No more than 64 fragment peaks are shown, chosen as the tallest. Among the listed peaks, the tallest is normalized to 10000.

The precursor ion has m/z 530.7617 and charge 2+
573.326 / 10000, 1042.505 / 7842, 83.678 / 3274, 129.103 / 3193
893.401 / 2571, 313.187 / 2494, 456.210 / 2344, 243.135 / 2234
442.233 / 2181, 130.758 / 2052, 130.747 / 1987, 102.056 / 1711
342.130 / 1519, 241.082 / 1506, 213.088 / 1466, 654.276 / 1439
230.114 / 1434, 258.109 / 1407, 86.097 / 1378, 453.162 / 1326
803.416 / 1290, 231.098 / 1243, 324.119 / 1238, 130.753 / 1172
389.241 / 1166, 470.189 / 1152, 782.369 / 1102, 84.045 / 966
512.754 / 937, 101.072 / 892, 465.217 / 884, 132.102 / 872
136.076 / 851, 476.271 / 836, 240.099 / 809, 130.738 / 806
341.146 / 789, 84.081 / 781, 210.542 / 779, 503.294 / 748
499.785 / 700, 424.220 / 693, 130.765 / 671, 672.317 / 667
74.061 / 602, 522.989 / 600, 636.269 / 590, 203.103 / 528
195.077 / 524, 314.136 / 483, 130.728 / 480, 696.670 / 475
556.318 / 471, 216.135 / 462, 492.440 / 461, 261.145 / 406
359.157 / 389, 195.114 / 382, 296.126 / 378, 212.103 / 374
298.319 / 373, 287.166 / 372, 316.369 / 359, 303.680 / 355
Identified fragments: 132.102 (y1), 261.145 (y2), 389.241 (y3), 476.271 (y4), 573.326 (y5), 287.166 (y5++), 803.416 (y7), 258.109 (b2), 359.157 (b3), 465.217 (b8++), 243.135 (y2-H2O), 240.099 (b2-H2O), 241.082 (b2-NH3), 341.146 (b3-H2O), 342.130 (b3-NH3), 470.189 (b4-H2O), 654.276 (b6-H2O), 782.369 (b7-H2O), 456.210 (b8-H2O++), 101.072 (a1), 230.114 (a2), 203.103 (ET-CO internal), 213.088 (ET-H2O internal), 216.135 (SK internal), 231.098 (ET internal), 296.126 (EPS-H2O internal), 313.187 (PSK internal), 314.136 (EPS internal), 442.233 (EPSK internal), 74.061 (imm T), 84.045 (imm E-H2O), 84.081 (imm K-NH3), 86.097 (imm L/I), 102.056 (imm E)
Suggested sequence: QETEPSKEL - very strong, 99%
Modifications: none | Molecular formula: C44H73N11O19 | Mass error: +0.4 ppm | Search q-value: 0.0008 | Neutral mass: 1059.509 Da

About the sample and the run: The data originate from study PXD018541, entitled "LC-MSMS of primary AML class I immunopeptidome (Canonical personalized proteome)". Sample: Homo sapiens. Sample details: material: xenograft tumor from NSG mouse; clinical group: acute myeloid leukemia; extract: MHC class I peptides. The peptides under study were measured in the absence of a protease digestion step. Mass spectrometer used: Q Exactive HF.